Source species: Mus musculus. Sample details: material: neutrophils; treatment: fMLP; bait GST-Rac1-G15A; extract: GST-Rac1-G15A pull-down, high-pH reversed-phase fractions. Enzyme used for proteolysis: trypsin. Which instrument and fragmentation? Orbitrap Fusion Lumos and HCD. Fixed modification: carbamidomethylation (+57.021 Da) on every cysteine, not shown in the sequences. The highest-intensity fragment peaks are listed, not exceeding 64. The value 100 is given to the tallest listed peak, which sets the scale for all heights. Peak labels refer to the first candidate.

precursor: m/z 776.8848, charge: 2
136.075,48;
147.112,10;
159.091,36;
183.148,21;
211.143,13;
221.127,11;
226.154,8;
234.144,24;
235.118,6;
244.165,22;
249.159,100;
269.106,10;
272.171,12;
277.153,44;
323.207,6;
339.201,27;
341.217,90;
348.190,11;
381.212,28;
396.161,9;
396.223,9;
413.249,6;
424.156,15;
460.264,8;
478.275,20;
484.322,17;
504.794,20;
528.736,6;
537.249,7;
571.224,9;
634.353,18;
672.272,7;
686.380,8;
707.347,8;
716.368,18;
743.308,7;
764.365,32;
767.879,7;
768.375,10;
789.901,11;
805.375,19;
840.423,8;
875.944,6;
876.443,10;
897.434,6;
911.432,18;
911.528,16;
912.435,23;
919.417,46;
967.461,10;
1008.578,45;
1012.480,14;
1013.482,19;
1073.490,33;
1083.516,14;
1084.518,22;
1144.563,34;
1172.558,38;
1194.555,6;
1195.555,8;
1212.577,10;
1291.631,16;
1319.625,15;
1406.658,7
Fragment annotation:
147.112  y(1)
159.091  imm. W
234.144  y(2)
381.212  y(3)
528.736  b(8)-NH3 2+
537.249  b(8) 2+
634.353  y(6)
767.879  parent-H2O 2+
768.375  parent-NH3 2+
805.375  b(5)
919.417  b(6)
1073.490  b(8)
1144.563  a(9)
1172.558  b(9)
1291.631  a(10)
1319.625  b(10)
1406.658  b(11)
Match: RFWWENPGVFSK
How sure: 99%
Mods: none
Formula: C76H101N19O17
Monoisotopic mass: 1551.7623 Da
Intensity explained: 29%
Cleavages seen: 6 of 11
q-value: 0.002
Source protein: Myeloperoxidase (Mpo, P11247)
Location: 651-662
Measured neutral mass: 1551.755 Da
Termini: one end was not made by the enzyme